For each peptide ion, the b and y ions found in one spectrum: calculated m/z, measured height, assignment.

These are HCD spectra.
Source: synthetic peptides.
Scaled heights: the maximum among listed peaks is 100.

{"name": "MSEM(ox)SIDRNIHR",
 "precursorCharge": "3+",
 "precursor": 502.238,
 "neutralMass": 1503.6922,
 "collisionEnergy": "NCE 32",
 "ms2": [[175.12,21,"y1+"],[219.08,7,"b2+"],[312.18,4,"y2+"],[348.12,1,"b3+"],[348.21,17,"y5++"],[405.72,5,"y6++"],[462.26,5,"y7++"],[505.78,23,"y8++"],[539.30,4,"y4+"],[579.30,22,"y9++"],[643.82,33,"y10++"],[687.33,100,"y11++"]]}

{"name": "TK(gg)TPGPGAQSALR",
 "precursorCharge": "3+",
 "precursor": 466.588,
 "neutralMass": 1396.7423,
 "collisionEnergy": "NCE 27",
 "ms2": [[175.12,12,"y1+"],[223.64,2,"y4++"],[287.67,5,"y5++"],[288.20,9,"y2+"],[300.16,4,"b5++"],[323.19,2,"y6++"],[344.19,21,"b2+"],[348.69,6,"b6++"],[359.24,20,"y3+"],[377.20,42,"b7++"],[400.22,51,"y8++"],[412.72,20,"b8++"],[428.74,6,"y9++"],[445.24,23,"b3+"],[446.27,100,"y4+"],[476.75,3,"b9++"],[477.26,19,"y10++"],[520.26,3,"b10++"],[527.79,22,"y11++"],[542.29,3,"b4+"],[574.33,81,"y5+"],[599.31,71,"b5+"],[645.37,28,"y6+"],[702.39,69,"y7+"],[753.39,31,"b7+"],[799.44,9,"y8+"],[824.43,20,"b8+"],[856.46,6,"y9+"],[953.52,3,"y10+"]]}

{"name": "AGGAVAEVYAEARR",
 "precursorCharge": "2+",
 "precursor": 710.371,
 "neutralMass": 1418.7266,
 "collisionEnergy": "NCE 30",
 "ms2": [[175.12,100,"y1+"],[186.09,45,"b3+"],[257.12,98,"b4+"],[356.19,47,"b5+"],[402.26,51,"y3+"],[427.23,17,"b6+"],[432.74,30,"y7++"],[531.30,13,"y4+"],[532.78,13,"y9++"],[556.27,46,"b7+"],[582.31,28,"y10++"],[617.83,20,"y11++"],[646.34,49,"y12++"],[655.34,21,"b8+"],[674.85,14,"y13++"],[765.40,50,"y6+"],[818.40,14,"b9+"],[864.47,50,"y7+"],[1064.55,38,"y9+"],[1245.62,38,"b13+"]]}

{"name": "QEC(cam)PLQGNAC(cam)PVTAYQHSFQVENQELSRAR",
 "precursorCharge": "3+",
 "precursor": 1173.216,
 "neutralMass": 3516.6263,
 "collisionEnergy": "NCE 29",
 "ms2": [[175.12,6,"y1+"],[258.11,10,"b2+"],[418.14,17,"b3+"],[487.26,6,"y8++"],[628.28,6,"b5+"],[665.35,8,"y11++"],[738.88,6,"y12++"],[782.40,8,"y13++"],[850.93,12,"y14++"],[914.96,8,"y15++"],[1032.01,6,"y17++"],[1082.53,23,"y18++"],[1180.59,60,"y20++"],[1260.61,27,"y21++"],[1296.12,29,"y22++"],[1353.15,15,"y23++"],[1381.66,100,"y24++"],[1445.69,23,"y25++"],[1502.23,8,"y26++"],[1550.75,50,"y27++"],[1630.77,6,"y28++"]]}

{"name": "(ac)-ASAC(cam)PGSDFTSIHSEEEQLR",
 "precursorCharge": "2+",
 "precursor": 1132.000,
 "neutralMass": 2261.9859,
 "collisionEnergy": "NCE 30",
 "ms2": [[175.12,8,"y1+"],[201.09,7,"b2+"],[272.12,41,"b3+"],[288.20,3,"y2+"],[416.26,7,"y3+"],[432.15,13,"b4+"],[545.30,9,"y4+"],[664.83,1,"y11++"],[674.35,6,"y5+"],[738.36,10,"y12++"],[795.87,4,"y13++"],[803.39,8,"y6+"],[839.39,4,"y14++"],[867.90,3,"y15++"],[890.42,30,"y7+"],[916.43,100,"y16++"],[935.36,2,"b9+"],[996.44,27,"y17++"],[1027.48,54,"y8+"],[1031.96,5,"y18++"],[1036.40,2,"b10+"],[1075.48,12,"y19++"],[1140.56,12,"y9+"],[1227.60,19,"y10+"],[1328.64,13,"y11+"],[1373.58,5,"b13+"],[1460.61,2,"b14+"],[1475.71,11,"y12+"],[1590.74,6,"y13+"],[1734.79,3,"y15+"],[1831.85,16,"y16+"]]}